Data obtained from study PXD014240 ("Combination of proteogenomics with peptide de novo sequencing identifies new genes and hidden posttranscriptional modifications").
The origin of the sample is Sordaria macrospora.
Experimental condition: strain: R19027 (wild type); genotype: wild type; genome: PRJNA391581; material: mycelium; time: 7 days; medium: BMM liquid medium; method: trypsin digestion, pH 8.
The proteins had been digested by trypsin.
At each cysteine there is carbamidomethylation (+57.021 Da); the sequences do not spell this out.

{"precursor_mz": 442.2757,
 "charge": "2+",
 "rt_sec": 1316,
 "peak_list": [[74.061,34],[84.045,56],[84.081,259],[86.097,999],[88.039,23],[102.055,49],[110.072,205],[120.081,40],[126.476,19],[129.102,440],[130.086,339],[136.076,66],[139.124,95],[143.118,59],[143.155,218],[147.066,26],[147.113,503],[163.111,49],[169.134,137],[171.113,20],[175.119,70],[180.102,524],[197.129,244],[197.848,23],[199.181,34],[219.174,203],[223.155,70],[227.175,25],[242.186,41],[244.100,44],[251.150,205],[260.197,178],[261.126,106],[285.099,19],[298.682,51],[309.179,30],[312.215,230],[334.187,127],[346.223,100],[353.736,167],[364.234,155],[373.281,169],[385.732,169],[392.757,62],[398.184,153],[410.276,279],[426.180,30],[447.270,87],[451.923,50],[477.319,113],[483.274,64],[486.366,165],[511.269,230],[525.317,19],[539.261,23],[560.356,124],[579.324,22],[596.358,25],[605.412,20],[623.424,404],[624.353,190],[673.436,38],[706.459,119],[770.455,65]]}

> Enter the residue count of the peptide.
The peptide is 7 residues long.

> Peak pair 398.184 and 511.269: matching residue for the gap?
They sit 113.085 apart, and that matches leucine or isoleucine (L/I) (residue mass 113.084).

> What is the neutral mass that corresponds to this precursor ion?
That works out to 882.537 Da: (m/z − 1.00728) × 2.

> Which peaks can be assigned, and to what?
y(1) +K = 147.113, y(2) +L = 260.197, y(3) +L = 373.281, y(4) +L = 486.366, y(5) +H = 623.424, y(5)^2 = 312.215, y(6) +M[Oxidation] = 770.455, y(6)^2 = 385.732, b(2) +LM[Oxidation] = 261.126, b(3) +H = 398.184, b(4) +L = 511.269, b(5) +L = 624.353, y(1)-H2O = 129.102, y(1)-NH3 = 130.086, y(2)-H2O = 242.186, y(6)-CH4SO = 706.459, y(6)-CH4SO^2 = 353.736, b(2)-CH4SO = 197.129, b(3)-CH4SO = 334.187, b(4)-CH4SO = 447.270, b(5)-CH4SO = 560.356, b(6)-CH4SO = 673.436, a(4) = 483.274, a(5) = 596.358, p-CH4SO^2 = 410.276, LL-CO internal = 199.181, HL-CO internal = 223.155, LL internal = 227.175, HL internal = 251.150, M[Oxidation]H internal = 285.099, HLL internal = 364.234, HLLL internal = 477.319, imm K-NH3 = 84.081, imm L/I = 86.097, imm H = 110.072

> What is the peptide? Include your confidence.
LM[Oxidation]HLLLK
Conf.: very strong, 99%

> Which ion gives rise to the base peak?
That's imm L/I at m/z 86.097, in other words the immonium ion of leucine or isoleucine.

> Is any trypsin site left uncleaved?
Zero missed sites.